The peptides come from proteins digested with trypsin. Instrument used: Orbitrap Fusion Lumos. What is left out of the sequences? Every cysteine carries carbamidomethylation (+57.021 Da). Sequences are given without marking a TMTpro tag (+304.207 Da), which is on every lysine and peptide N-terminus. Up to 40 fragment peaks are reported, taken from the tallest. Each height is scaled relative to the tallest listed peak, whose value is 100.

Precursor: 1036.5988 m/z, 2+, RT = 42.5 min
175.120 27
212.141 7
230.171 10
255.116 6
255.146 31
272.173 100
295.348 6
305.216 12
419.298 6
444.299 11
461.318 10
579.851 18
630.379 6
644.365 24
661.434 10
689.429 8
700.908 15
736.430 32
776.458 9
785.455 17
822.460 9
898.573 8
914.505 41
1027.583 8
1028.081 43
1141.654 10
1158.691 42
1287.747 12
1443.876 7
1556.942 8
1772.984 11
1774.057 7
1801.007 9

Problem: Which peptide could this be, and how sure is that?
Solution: RVELLQDELALSEPR
Conf.: very likely

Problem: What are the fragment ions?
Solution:
| m/z | ion |
|---|---|
| 175.12 | y1 |
| 255.15 | y2-NH3 |
| 272.17 | y2 |
| 305.22 | intact tag |
| 461.32 | b1 |
| 579.85 | b7^2 |
| 644.37 | b8^2 |
| 661.43 | a3 |
| 689.43 | b3 |
| 700.91 | b9^2 |
| 736.43 | b10^2 |
| 785.46 | y7 |
| 898.57 | b5-NH3 |
| 914.51 | y8 |
| 1027.58 | p-H2O^2 |
| 1028.08 | p-NH3^2 |
| 1141.65 | b7-NH3 |
| 1158.69 | b7 |
| 1287.75 | b8 |
| 1801.01 | b13 |